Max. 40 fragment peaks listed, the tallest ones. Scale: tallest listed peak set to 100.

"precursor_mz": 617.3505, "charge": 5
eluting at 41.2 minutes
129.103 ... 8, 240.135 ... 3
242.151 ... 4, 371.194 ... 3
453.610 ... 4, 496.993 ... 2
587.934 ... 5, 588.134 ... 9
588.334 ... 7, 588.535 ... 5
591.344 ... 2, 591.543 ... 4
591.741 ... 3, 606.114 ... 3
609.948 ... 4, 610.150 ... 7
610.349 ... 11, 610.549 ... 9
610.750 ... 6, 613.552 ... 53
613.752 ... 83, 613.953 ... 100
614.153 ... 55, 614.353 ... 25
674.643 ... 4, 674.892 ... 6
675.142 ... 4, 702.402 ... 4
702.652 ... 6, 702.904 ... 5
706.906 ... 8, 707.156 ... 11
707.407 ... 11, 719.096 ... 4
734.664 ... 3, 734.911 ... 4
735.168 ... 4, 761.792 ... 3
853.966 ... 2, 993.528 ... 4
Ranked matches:
- EKEFQHKLVRIWEERVSLTKLREK at M+1, 60%
Peak annotations: 129.10 is y(1)-H2O, 240.14 is b(2)-H2O, 453.61 is y(11) 3+, 591.34 is y(23) 5+, 591.54 is y(23) 5+ 13C, 591.74 is y(23) 5+ 13C2, 613.55 is precursor-H2O 5+, 613.75 is precursor-NH3 5+, 613.95 is precursor-NH3 5+ 13C, 614.15 is precursor-NH3 5+ 13C2, 614.35 is precursor-NH3 5+ 13C3, 719.10 is y(17) 3+, 761.79 is y(18) 3+, 853.97 is b(13)-NH3 2+

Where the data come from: The sample was sourced from Homo sapiens. Proteins were cut into peptides with trypsin. The peptide ions were fragmented by HCD.